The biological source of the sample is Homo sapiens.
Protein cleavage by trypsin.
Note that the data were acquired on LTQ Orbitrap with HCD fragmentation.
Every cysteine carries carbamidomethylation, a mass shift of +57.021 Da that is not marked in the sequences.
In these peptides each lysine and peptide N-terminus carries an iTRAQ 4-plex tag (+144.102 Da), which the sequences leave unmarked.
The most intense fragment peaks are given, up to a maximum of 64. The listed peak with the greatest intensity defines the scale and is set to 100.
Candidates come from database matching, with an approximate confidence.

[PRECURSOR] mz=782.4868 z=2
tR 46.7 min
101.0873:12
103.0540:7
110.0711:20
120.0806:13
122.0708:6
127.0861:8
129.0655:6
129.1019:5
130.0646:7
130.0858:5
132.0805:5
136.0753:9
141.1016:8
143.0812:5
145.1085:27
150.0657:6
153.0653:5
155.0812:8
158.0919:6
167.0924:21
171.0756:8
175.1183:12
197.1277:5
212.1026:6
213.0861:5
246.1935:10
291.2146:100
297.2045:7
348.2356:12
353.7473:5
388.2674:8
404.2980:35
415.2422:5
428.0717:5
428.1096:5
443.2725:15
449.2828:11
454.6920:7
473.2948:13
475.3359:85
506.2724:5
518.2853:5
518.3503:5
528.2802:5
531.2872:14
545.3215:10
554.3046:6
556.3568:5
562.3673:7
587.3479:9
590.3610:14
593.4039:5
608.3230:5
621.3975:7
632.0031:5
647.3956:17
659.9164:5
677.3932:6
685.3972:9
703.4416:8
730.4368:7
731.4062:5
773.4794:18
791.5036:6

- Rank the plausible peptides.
  TKETLLDAIK
Estimated probability: 0.99
Other possibilities: none close

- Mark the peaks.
  145.1085 cleaved tag; 291.2146 y1; 404.2980 y2; 475.3359 y3; 518.3503 b2; 545.3215 b7^2+; 590.3610 y4; 647.3956 b3; 659.9164 y9^2+; 703.4416 y5; 730.4368 b4-H2O; 773.4794 p-H2O^2+

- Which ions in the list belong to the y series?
  y1, y2, y3, y4, y5 and y9.

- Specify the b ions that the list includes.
  b2, b3 and b7.

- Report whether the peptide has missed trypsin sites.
  1 missed, following K2.